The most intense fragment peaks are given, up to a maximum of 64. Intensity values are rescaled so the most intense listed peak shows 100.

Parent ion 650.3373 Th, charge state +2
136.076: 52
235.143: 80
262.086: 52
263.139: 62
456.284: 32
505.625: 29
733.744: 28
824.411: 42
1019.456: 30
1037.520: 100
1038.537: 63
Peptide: YVVNAAGLYSDK (prob. 0.85)
Elemental formula: C59H90N14O19
Precursor error: +7.2 ppm
Cleavages seen: 3 of 11
Observed mass: 1298.660 Da
Fragment matches: 824.411 is y8, 1037.520 is y10, 263.139 is b2, 1038.537 is b10, 235.143 is a2, 136.076 is imm Y

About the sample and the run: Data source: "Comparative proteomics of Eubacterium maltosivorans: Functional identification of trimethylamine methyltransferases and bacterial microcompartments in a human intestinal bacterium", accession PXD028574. The sample analysed here came from Eubacterium maltosivorans. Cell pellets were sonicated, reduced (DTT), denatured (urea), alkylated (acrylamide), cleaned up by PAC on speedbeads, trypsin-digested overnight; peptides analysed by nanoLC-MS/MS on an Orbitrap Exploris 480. Proteolysis: trypsin. Mass spectrometer: Orbitrap Exploris 480. Fragmentation method: HCD.